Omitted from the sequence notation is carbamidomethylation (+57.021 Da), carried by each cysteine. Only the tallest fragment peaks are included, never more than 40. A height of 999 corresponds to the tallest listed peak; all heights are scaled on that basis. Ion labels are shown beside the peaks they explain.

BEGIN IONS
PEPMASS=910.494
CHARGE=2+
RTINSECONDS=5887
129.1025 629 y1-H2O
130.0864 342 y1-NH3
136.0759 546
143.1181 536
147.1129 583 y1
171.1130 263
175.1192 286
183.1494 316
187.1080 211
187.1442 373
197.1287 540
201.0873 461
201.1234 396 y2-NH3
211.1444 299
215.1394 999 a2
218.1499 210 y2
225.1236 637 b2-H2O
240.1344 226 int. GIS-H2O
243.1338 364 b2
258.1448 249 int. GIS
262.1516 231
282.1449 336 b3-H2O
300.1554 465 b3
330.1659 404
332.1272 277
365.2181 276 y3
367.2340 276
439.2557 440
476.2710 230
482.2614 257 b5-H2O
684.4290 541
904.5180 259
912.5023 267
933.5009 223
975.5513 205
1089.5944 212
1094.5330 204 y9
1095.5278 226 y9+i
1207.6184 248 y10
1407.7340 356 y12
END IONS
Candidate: EIGISLLEEDKIDFAK, 90%
Matched intensity: 49%
Cleavages seen: 8 of 15
Neutral mass: 1818.973 Da
Residues the ladder does not order: E1-I2, S5-L6, E8-D13

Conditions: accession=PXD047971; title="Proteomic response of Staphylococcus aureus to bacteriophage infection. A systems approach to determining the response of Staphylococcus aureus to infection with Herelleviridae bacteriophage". The sample originates from Staphylococcus aureus. Sample conditions: strain: SA191REV (sequence type 239); material: cells; medium: LB. Cleaved with trypsin. The spectra were recorded on Q Exactive HF.